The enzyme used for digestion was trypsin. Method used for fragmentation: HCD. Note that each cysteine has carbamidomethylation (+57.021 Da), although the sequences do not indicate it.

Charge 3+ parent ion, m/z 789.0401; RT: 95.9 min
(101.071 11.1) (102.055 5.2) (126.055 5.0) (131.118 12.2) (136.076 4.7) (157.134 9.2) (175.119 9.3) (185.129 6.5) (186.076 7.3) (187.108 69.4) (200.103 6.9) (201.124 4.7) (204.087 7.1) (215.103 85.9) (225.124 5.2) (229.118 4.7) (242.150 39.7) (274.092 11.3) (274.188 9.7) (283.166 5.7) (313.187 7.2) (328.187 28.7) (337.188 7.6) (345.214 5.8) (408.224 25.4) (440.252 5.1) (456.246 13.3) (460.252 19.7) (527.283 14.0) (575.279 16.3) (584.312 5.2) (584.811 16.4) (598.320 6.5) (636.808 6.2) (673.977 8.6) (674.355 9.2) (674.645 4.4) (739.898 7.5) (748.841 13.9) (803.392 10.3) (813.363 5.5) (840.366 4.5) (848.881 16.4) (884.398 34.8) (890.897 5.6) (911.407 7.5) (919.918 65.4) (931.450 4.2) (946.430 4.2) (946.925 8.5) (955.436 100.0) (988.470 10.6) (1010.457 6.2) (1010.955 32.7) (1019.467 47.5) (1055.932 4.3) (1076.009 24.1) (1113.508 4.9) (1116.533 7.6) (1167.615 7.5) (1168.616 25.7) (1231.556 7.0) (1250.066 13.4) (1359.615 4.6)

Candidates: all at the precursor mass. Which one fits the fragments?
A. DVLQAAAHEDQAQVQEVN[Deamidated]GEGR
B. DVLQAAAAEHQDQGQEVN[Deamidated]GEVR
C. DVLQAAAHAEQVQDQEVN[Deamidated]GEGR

Chosen: B (DVLQAAAAEHQDQGQEVN[Deamidated]GEVR). Matched b and y ion counts: 14 for A, 23 for B and 14 for C.

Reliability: 99%
Matched peaks: {"175.119": "y1 +R", "274.188": "y2 +V", "460.252": "y4 +GE", "575.279": "y5 +N[Deamidated]", "803.392": "y7 +EV", "931.450": "y8 +Q", "988.470": "y9 +G", "1116.533": "y10 +Q", "1231.556": "y11 +D", "1359.615": "y12 +Q", "748.841": "y13^2 +H", "813.363": "y14^2 +E", "848.881": "y15^2 +A", "884.398": "y16^2 +A", "919.918": "y17^2 +A", "955.436": "y18^2 +A", "1019.467": "y19^2 +Q", "1076.009": "y20^2 +L", "215.103": "b2 +DV", "328.187": "b3 +L", "456.246": "b4 +Q", "527.283": "b5 +A", "598.320": "b6 +A", "840.366": "y15-NH3^2", "911.407": "y17-NH3^2", "946.430": "y18-H2O^2", "946.925": "y18-NH3^2", "1010.457": "y19-H2O^2", "1010.955": "y19-NH3^2", "187.108": "a2", "200.103": "internal QA", "201.124": "internal EV-CO", "229.118": "internal EV", "242.150": "internal LQ", "313.187": "internal LQA", "101.071": "immonium Q", "102.055": "immonium E"}